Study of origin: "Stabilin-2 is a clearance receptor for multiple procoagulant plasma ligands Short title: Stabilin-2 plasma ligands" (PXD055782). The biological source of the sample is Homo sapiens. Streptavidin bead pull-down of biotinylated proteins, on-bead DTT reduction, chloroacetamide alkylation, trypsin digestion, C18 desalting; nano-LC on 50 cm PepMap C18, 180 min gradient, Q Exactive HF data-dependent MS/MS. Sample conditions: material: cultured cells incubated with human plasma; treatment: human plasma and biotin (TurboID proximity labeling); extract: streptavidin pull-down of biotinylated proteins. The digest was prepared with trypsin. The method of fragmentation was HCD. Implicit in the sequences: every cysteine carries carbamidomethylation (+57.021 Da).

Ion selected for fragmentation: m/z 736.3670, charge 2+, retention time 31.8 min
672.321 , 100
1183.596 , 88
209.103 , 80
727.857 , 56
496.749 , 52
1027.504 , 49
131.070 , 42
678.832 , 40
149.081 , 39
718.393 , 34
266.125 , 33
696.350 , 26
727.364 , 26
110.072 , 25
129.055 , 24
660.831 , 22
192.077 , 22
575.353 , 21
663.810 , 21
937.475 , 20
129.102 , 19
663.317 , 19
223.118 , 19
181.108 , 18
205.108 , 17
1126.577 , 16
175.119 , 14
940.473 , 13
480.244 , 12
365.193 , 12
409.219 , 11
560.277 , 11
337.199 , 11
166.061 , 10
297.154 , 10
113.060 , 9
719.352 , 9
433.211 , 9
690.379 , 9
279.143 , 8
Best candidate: RSSSGFRVDGFEK (prob. 60%)
Assignments:
129.10: y1-H2O
480.24: y4
496.75: b9++
663.32: b12++
727.36: prec-H2O++
727.86: prec-NH3++